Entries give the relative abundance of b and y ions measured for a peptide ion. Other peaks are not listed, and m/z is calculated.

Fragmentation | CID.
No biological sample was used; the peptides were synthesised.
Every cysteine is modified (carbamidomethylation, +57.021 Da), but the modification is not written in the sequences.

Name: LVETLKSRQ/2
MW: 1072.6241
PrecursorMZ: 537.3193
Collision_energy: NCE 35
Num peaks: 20
213.160 32 b2
259.656 2 y4++
303.178 7 y2
316.198 3 y5++
342.202 8 b3
366.722 22 y6++
390.210 70 y3
431.243 100 y7++
443.250 15 b4
464.285 60 b8++
480.777 47 y8++
518.305 84 y4
556.334 9 b5
631.389 38 y5
684.429 2 b6
732.436 57 y6
771.461 3 b7
861.479 71 y7
927.562 11 b8
960.547 2 y8

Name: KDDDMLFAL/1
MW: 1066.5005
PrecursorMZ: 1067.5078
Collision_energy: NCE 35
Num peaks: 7
359.156 3 b3
474.183 7 b4
594.332 1 y5
605.224 6 b5
718.308 28 b6
865.376 65 b7
936.413 100 b8

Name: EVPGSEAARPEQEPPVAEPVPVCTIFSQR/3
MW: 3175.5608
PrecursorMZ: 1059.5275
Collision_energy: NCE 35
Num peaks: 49
390.210 3 y3
537.278 5 y4
554.284 14 y9++
626.302 2 b12++
650.362 3 y5
652.345 9 y11++
670.304 2 b7
690.823 5 b13++
716.866 5 y12++
741.341 3 b8
751.410 5 y6
752.385 8 y13++
787.876 2 b15++
837.410 20 b16++
850.445 2 y15++
872.929 25 b17++
897.442 25 b9
898.972 100 y16++
911.440 12 y7
937.450 44 b18++
963.493 3 y17++
985.976 5 b19++
1010.509 2 y8
1027.522 3 y18++
1035.510 52 b20++
1107.562 78 y9
1123.538 2 b11
1133.571 6 b22++
1140.570 39 y20++
1206.630 5 y10
1213.586 3 b23++
1218.621 11 y21++
1251.596 5 b12
1254.139 3 y22++
1289.658 5 y23++
1303.683 66 y11
1320.652 5 b25++
1354.179 2 y24++
1380.639 33 b13
1394.187 3 b26++
1426.206 2 y26++
1432.725 17 y12
1474.732 20 y27++
1501.732 2 b28++
1503.762 19 y13
1673.813 3 b16
1699.884 2 y15
1744.850 2 b17
1873.893 6 b18

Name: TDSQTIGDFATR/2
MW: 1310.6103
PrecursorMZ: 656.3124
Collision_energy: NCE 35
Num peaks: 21
217.082 4 b2
276.167 8 y2
304.114 2 b3
347.204 10 y3
432.173 7 b4
494.272 20 y4
504.759 2 y9++
533.220 10 b5
548.275 13 y10++
609.299 10 y5
646.304 26 b6
666.321 100 y6
703.326 4 b7
779.405 26 y7
818.353 4 b8
880.452 28 y8
965.421 5 b9
1008.511 3 y9
1036.458 3 b10
1095.543 6 y10
1137.506 3 b11

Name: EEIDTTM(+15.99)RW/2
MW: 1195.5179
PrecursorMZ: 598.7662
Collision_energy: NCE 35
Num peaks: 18
205.097 9 y1
259.092 15 b2
361.198 28 y2
372.177 6 b3
413.182 5 y6++
469.724 53 y7++
487.203 10 b4
496.721 9 b8++
508.234 32 y3
534.245 3 y8++
588.251 3 b5
609.281 60 y4
689.299 2 b6
710.329 53 y5
825.356 100 y6
836.334 2 b7
938.440 26 y7
992.435 8 b8

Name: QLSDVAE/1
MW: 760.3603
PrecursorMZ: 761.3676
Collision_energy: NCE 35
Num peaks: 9
242.150 3 b2
318.166 1 y3
329.182 3 b3
433.193 2 y4
444.209 6 b4
520.225 10 y5
543.277 100 b5
614.314 59 b6
633.309 2 y6

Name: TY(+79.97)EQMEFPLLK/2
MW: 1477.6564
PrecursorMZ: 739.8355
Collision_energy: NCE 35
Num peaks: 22
260.197 17 y2
345.085 54 b2
373.281 15 y3
373.726 3 y6++
439.246 4 y7++
470.334 100 y4
474.127 30 b3
503.276 3 y8++
567.797 9 y9++
602.186 46 b4
617.402 92 y5
689.312 9 y10++
733.226 8 b5
746.445 35 y6
862.269 45 b6
877.485 64 y7
1005.544 29 y8
1009.337 40 b7
1106.390 3 b8
1134.586 77 y9
1219.474 10 b9
1332.558 29 b10

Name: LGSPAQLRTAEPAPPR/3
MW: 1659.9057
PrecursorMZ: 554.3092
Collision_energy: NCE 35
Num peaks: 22
258.145 10 b3
269.161 37 y5++
369.224 17 y3
412.243 5 b8++
440.262 5 y4
462.767 2 b9++
497.775 63 y9++
498.285 20 b10++
537.314 78 y5
562.807 12 b11++
611.333 2 b12++
618.346 76 y11++
646.852 5 b13++
653.865 15 y12++
666.357 15 y6
667.377 5 b7
702.391 100 y13++
737.394 2 y7
745.907 32 y14++
774.418 41 y15++
995.563 2 b10
1124.606 10 b11

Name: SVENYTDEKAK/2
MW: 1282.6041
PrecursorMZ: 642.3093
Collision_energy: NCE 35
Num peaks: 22
187.108 7 b2
218.150 7 y2
316.150 6 b3
346.245 10 y3
427.716 2 y7++
430.193 6 b4
475.287 33 y4
484.738 18 y8++
549.259 100 y9++
569.257 3 b10++
590.314 22 y5
593.257 20 b5
598.793 11 y10++
691.362 71 y6
694.304 3 b6
809.331 9 b7
854.425 40 y7
938.374 5 b8
968.468 53 y8
1066.469 3 b9
1097.511 49 y9
1137.506 11 b10

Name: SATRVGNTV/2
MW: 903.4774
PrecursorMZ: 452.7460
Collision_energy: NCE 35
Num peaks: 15
159.076 24 b2
219.134 44 y2
333.177 16 y3
373.711 28 y7++
390.198 12 y4
394.206 100 b8++
409.230 16 y8++
416.225 60 b4
489.267 52 y5
515.294 48 b5
572.315 36 b6
645.368 20 y6
686.358 64 b7
746.416 100 y7
787.406 44 b8

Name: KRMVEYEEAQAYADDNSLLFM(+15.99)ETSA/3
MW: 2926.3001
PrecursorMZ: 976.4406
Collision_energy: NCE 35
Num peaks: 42
404.213 1 b6++
407.177 3 y4
468.734 3 b7++
515.312 5 b4
533.255 12 b8++
554.213 6 y5
568.774 17 b9++
632.803 46 b10++
644.355 8 b5
668.322 52 b11++
701.281 13 y6
749.853 100 b12++
785.372 50 b13++
807.418 9 b6
814.365 17 y7
842.885 18 b14++
900.399 24 b15++
927.449 13 y8
936.461 18 b7
957.420 22 b16++
1000.936 5 b17++
1014.481 3 y9
1057.478 44 b18++
1065.503 7 b8
1114.020 53 b19++
1128.524 7 y10
1136.541 8 b9
1187.555 36 b20++
1243.551 4 y11
1261.072 33 b21++
1264.599 3 b10
1325.594 31 b22++
1335.636 3 b11
1358.578 12 y12
1376.117 37 b23++
1400.110 2 y24++
1419.633 2 b24++
1429.615 28 y13
1592.678 14 y14
1663.716 9 y15
1791.774 4 y16
1862.811 3 y17

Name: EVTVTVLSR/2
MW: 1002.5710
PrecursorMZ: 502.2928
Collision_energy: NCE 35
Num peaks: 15
175.119 3 y1
229.118 8 b2
262.151 33 y2
330.166 2 b3
337.713 1 y6++
375.235 74 y3
388.237 9 y7++
429.234 5 b4
474.303 31 y4
530.282 2 b5
575.351 100 y5
629.350 3 b6
674.420 11 y6
742.435 3 b7
775.467 33 y7

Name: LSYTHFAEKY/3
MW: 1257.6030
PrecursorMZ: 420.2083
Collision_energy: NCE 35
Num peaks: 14
182.081 3 y1
201.123 17 b2
301.650 2 b5++
310.176 1 y2
329.166 2 y5++
397.695 3 y6++
410.703 2 b7++
439.219 4 y3
448.219 9 y7++
510.256 2 y4
529.751 100 y8++
573.267 85 y9++
602.293 1 b5
657.324 3 y5

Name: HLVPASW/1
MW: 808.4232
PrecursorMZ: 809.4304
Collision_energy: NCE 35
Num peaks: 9
251.150 23 b2
292.129 15 y2
350.219 55 b3
363.166 2 y3
460.219 100 y4
518.309 8 b5
559.287 51 y5
605.341 21 b6
672.372 2 y6